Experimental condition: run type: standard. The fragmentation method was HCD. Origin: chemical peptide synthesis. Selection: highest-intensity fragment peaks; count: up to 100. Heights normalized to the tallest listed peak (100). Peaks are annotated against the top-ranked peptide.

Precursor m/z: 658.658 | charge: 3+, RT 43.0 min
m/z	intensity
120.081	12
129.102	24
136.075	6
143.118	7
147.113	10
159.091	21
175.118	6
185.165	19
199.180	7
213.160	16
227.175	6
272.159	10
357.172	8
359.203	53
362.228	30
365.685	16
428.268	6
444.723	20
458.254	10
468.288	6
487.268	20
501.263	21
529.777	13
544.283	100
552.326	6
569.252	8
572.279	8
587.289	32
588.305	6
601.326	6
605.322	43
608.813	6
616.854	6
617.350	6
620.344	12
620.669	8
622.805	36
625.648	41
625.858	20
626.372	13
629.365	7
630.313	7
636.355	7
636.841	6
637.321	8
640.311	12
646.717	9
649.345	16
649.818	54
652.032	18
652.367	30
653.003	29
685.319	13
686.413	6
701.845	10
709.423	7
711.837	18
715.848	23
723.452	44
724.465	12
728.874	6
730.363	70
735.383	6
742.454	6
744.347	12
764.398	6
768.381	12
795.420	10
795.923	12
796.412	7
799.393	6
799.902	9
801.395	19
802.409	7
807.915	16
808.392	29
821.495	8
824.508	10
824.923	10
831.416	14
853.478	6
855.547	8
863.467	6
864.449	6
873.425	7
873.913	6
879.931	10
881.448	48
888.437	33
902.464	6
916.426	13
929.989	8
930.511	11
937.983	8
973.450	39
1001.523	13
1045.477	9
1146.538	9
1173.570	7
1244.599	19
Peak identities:
175.118: y1 +R
359.203: y3 +PS
487.268: y4 +Q
544.283: y5 +G
730.363: y6 +W
365.685: y6 2+
801.395: y7 +A
916.426: y8 +D
973.450: y9 +G
572.279: y11 2+ +GL
685.319: y13 2+ +PE
458.254: b4
605.322: b5 +F
831.416: b7 +PE
888.437: b8 +G
444.723: b8 2+
1001.523: b9 +L
501.263: b9 2+
529.777: b10 2+ +G
1173.570: b11 +D
587.289: b11 2+
1244.599: b12 +A
622.805: b12 2+
715.848: b13 2+ +W
808.392: b15 2+ +GQ
357.172: y6-NH3 2+
569.252: int PEGLGD
120.081: Imm-F
159.091: Imm-W
Leading candidate: MRAVFPEGLGDAWGQPSR, 99%
Bonds covered: 12 of 17 | Residues whose order the peaks leave open: M1-V4, P6-E7, P16-S17